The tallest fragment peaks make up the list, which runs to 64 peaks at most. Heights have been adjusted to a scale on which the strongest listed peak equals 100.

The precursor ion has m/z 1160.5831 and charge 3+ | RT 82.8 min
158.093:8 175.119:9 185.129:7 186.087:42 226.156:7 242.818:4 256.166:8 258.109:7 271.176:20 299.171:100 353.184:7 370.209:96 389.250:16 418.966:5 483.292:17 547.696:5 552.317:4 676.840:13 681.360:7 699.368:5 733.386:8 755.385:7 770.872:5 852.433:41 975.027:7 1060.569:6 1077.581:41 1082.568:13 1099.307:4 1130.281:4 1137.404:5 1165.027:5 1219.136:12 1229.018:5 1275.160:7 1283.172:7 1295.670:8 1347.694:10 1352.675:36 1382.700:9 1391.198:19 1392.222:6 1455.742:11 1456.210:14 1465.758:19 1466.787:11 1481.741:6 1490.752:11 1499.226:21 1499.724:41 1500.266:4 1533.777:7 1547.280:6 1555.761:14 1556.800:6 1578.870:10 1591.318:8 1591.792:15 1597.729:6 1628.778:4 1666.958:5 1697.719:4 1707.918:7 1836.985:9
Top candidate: (+43.01)-AALALSESEQC(+57.02)LSQIQELIGSMPKPNHDTLR (prob. 99%)
PTMs: carbamylation on the N-terminus and carbamidomethylation on C11
Molecular formula: C146H243N43O51S2
Matched intensity: 79%
Protein's organism: Homo sapiens
Neutral mass: 3478.727 Da
Annotated peaks: a2 = 158.093; y1 = 175.119; internal AL = 185.129; b2 = 186.087; internal PK = 226.156; internal ALA = 256.166; internal EQ = 258.109; a3 = 271.176; b3 = 299.171; b4 = 370.209; y3 = 389.250; b5 = 483.292; b6-H2O = 552.317; y12^2 = 676.840; b7-H2O = 681.360; b7 = 699.368; y13^2 = 733.386; y6 = 755.385; y7 = 852.433; y17^2 = 975.027; y9-NH3 = 1060.569; y9 = 1077.581; y19^2 = 1082.568; y21^2 = 1219.136; y22^2 = 1283.172; y11 = 1295.670; y23^2 = 1347.694; y12 = 1352.675; y24-NH3^2 = 1382.700; y24^2 = 1391.198; y13 = 1465.758; y26^2 = 1499.226; y26^2+i = 1499.724; y27-NH3^2 = 1547.280; y27^2 = 1555.761; y14 = 1578.870; y15 = 1707.918

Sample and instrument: Sample source (organism): Homo sapiens. Sample conditions: clinical group: histologically normal; time: adult; material: monocytes; extract: basic reversed-phase peptide fractionation; method: basic reversed-phase fractionation, LTQ Orbitrap Elite; fraction: 02. For digestion, trypsin was used. Tandem mass spectra were obtained by HCD.